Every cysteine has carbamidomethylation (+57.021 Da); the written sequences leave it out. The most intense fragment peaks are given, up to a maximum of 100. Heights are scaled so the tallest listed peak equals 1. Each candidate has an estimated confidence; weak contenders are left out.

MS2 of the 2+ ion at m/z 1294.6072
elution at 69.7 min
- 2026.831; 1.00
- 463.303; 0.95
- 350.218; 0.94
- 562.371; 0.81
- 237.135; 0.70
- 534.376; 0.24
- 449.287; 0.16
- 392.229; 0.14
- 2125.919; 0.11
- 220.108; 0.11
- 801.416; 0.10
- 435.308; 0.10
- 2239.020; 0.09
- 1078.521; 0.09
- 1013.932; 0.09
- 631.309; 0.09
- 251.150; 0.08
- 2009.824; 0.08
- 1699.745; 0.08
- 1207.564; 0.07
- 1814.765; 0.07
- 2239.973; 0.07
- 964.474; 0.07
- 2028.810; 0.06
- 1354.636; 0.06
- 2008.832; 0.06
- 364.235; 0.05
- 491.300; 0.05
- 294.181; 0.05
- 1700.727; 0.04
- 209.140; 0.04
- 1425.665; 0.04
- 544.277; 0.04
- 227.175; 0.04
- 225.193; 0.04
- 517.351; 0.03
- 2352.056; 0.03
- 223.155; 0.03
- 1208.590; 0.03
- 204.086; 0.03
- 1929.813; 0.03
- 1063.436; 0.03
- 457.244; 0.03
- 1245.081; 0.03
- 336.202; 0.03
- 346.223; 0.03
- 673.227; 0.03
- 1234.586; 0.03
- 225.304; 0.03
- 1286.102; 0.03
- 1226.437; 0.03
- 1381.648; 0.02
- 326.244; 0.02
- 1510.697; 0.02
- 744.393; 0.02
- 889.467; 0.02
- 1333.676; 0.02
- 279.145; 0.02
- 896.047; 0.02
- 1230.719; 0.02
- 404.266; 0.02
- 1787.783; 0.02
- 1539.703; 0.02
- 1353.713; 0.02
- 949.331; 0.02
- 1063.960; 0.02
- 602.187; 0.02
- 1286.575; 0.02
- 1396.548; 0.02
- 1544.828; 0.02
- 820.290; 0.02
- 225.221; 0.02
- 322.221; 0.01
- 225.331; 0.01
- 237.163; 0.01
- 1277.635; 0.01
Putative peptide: VHILVPDDCNAFENYGLSSYFK
Probability correct: 99%
PTMs: only the fixed ones | Formula: C118H170N28O36S | Intensity explained: 85% | Bonds covered: 20 of 21 | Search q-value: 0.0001 | Protein: Uncharacterized protein (PSYICH_LOCUS14928, A0A9P0GMS7) | Protein positions: 2078-2099 | Organism: Psylliodes chrysocephalus | Precursor neutral mass: 2587.200 Da
Peaks accounted for:
* 294.181 = y2
* 457.244 = y3
* 544.277 = y4
* 631.309 = y5
* 744.393 = y6
* 801.416 = y7
* 964.474 = y8
* 1078.521 = y9
* 1207.564 = y10
* 1354.636 = y11
* 1425.665 = y12
* 1539.703 = y13
* 1699.745 = y14
* 1814.765 = y15
* 1929.813 = y16
* 2026.831 = y17
* 1013.932 = y17^2
* 2125.919 = y18
* 2239.020 = y19
* 2352.056 = y20
* 1245.081 = y21^2
* 237.135 = b2
* 350.218 = b3
* 463.303 = b4
* 562.371 = b5
* 889.467 = b8
* 1234.586 = b11
* 1381.648 = b12
* 1510.697 = b13
* 1787.783 = b15
* 2008.832 = y17-H2O
* 2009.824 = y17-NH3
* 209.140 = a2
* 322.221 = a3
* 435.308 = a4
* 534.376 = a5
* 1286.102 = precursor-NH3^2
* 223.155 = int HI-CO
* 227.175 = int IL
* 251.150 = int HI
* 326.244 = int ILV
* 364.235 = int HIL
* 602.187 = int PDDCN
* 673.227 = int PDDCNA

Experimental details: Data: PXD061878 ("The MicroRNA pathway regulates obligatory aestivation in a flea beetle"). The sample was prepared from Psylliodes chrysocephalus. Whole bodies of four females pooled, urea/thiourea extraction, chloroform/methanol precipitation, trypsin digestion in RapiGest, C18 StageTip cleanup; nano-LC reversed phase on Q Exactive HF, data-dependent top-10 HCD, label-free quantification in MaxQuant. The sample: material: whole body, adult females (pool of 4). The digest was prepared with trypsin. Fragmentation: HCD.